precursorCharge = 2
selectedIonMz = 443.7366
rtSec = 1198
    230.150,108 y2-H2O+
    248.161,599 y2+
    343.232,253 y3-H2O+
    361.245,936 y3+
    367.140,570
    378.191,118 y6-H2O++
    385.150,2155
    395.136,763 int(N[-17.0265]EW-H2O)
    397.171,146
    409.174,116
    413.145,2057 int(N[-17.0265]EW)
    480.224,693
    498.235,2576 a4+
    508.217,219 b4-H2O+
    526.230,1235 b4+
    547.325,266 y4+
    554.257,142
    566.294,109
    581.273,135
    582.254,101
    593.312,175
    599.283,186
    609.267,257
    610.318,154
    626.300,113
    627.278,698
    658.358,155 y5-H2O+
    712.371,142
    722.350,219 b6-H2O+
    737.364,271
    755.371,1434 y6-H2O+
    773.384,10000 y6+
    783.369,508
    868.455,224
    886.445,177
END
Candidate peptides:
* IN[-17.0265]EWLTK: 75%
* something else: 25%
Measured neutral mass: 885.459 Da

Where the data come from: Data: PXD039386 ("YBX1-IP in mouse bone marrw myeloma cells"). In terms of species, the sample is from Mus musculus. Recorded for this sample: material: bone marrow myeloma cells; treatment: immunoprecipitation with anti-YBX1 antibody; extract: YBX1 immunoprecipitate, in-gel trypsin digest. The sample was digested using trypsin. Instrument = Q Exactive HF; fragmentation = CID.